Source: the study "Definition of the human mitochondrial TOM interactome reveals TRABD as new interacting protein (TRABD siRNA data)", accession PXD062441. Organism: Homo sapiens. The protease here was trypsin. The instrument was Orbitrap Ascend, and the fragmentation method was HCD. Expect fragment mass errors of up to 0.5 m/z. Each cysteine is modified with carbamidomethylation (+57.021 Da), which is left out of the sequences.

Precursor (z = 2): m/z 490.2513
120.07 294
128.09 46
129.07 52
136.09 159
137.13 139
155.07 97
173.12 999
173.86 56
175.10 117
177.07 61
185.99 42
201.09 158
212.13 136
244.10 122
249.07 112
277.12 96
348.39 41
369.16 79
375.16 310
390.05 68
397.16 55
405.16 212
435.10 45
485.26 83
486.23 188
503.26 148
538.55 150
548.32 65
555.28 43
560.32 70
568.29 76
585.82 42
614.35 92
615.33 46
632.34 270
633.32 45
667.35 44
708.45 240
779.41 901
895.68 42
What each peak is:
155.07  y1
212.13  y2
375.16  y3
503.26  y4
632.34  y5
779.41  y6
201.09  b2
485.26  y4-H2O
486.23  y4-NH3
614.35  y5-H2O
173.12  a2
120.07  Imm-F
136.09  Imm-Y
633.32  y5 13C
ID: SLFEQYGK[Label:13C(6)15N(2)] (99%)
PTMs: a heavy SILAC label on K8; Calculated monoisotopic mass: 978.4902 Da; Precursor mass error: -2.2 ppm; Share of listed intensity explained: 64%; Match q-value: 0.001; Residues the ladder does not order: S1-L2